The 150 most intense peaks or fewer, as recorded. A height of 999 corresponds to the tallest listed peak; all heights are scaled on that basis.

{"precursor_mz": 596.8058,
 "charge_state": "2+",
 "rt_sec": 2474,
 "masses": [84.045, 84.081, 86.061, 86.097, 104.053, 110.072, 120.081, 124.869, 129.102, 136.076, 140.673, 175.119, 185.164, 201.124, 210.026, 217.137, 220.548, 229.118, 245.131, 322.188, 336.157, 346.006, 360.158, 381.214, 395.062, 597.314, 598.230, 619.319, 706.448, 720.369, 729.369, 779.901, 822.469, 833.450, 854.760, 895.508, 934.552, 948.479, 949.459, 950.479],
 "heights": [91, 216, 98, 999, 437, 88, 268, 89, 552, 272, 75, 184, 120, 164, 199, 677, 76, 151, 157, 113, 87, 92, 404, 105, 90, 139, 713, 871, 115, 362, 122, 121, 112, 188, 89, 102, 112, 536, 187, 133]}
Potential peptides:
  MLDLTPAEFR 0.99
Mods: none
Calculated monoisotopic mass: 1191.5958 Da
Matched intensity: 58%
Backbone bonds with an ion: 6 of 9
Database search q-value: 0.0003
Neutral mass: 1191.597 Da
Peak labels: 84.045 immonium E-H2O | 86.097 immonium L/I | 104.053 immonium M | 120.081 immonium F | 175.119 y1 | 201.124 LD-CO internal | 217.137 a2 | 229.118 LD internal | 245.131 b2 | 322.188 y2 | 360.158 b3 | 619.319 y5 | 720.369 y6 | 833.450 y7 | 948.479 y8

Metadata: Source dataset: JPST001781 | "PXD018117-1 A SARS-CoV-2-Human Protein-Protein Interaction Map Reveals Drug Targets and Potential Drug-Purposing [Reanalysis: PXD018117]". The digesting enzyme was trypsin. Analysis was carried out on Q Exactive Plus.